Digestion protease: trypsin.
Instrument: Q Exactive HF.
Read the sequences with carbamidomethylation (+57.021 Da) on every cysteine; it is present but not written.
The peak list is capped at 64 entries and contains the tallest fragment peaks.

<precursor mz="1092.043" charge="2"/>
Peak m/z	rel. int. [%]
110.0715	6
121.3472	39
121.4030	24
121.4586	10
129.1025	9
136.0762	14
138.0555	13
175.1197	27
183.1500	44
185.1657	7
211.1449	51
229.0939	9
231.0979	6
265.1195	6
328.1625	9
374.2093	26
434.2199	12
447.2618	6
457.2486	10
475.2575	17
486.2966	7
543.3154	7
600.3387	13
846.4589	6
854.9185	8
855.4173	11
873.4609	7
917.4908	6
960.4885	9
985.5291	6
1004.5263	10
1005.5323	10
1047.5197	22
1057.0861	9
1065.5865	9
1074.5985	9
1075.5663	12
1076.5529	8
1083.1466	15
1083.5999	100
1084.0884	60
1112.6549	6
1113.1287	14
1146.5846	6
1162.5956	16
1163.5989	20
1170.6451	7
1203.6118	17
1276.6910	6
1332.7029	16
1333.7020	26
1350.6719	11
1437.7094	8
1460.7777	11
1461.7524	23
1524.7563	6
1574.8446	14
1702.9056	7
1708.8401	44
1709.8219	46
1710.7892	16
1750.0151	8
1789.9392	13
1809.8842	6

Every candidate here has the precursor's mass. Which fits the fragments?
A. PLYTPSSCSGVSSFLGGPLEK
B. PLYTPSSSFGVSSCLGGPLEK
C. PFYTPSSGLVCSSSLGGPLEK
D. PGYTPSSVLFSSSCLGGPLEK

The peptide is PLYTPSSSFGVSSCLGGPLEK (B). b and y ions matched in the spectrum: 11 for A, 17 for B, 3 for C and 6 for D.

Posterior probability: 0.99
Fragment matches: 129.10 (y1-H2O) | 136.08 (Imm-Y) | 183.15 (a2) | 211.14 (b2) | 374.21 (b3) | 447.26 (a4) | 457.25 (b4-H2O) | 475.26 (b4) | 486.30 (y4) | 543.32 (y5) | 600.34 (y6) | 854.92 (y17(2+)) | 855.42 (y17(2+) M+1) | 873.46 (y8) | 960.49 (y9) | 1047.52 (y10) | 1146.58 (y11) | 1203.61 (y12) | 1350.67 (y13) | 1437.71 (y14) | 1524.76 (y15) | 1708.84 (y17) | 1809.88 (y18)